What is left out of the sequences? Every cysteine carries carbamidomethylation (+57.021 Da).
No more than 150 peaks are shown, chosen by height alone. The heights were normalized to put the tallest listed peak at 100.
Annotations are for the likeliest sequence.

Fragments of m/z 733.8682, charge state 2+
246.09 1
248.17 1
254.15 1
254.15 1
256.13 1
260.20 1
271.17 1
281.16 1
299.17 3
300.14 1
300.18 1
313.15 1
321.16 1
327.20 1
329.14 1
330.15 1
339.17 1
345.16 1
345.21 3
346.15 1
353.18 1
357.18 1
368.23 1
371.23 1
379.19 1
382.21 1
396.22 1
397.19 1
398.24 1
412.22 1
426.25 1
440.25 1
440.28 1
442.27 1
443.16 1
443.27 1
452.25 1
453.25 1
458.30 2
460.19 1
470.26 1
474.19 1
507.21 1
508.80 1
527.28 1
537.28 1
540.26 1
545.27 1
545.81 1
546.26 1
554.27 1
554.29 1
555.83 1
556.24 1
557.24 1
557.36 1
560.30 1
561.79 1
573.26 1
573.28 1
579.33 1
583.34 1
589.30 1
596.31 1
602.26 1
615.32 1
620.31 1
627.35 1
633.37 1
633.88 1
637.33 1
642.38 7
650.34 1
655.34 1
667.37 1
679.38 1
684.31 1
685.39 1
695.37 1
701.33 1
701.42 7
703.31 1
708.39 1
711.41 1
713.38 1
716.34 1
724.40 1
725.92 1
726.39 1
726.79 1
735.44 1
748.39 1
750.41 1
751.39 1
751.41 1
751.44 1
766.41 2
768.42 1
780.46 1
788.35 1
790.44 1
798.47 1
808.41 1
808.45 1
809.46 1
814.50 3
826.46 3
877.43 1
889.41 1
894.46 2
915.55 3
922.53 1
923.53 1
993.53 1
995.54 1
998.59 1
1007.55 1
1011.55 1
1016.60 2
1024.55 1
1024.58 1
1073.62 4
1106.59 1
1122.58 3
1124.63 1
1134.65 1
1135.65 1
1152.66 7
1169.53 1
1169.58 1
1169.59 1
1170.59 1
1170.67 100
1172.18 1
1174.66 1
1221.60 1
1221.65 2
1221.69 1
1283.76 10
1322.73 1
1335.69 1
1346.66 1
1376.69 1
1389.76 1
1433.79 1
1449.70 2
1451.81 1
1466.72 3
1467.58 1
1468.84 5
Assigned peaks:
260.20,y2 +LK
679.38,y5 +TW(kyn)Q
766.41,y6 +S
894.46,y7 +Q
1007.55,y8 +L
1122.58,y9 +D
561.79,y9++
1221.65,y10 +V
1335.69,y11 +N
246.09,b2 +MN
345.16,b3 +V
460.19,b4 +D
573.26,b5 +L
701.33,b6 +Q
889.41,b8 +ST
371.23,y3-NH3
748.39,y6-H2O
443.16,b4-NH3
556.24,b5-NH3
684.31,b6-NH3
545.27,a5
557.24,b5-NH3 M+1
Candidates:
- MNVDLQSTW(kyn)QLK (0.35)
Precursor neutral mass: 1465.722 Da

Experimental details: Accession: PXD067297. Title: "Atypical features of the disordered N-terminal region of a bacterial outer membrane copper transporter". The biological material was derived from Caulobacter vibrioides NA1000. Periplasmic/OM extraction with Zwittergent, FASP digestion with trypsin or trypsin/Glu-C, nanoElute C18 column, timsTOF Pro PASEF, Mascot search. Sample details: strain: NA1000; medium: PYE. Protein cleavage by trypsin. Spectra from timsTOF Pro.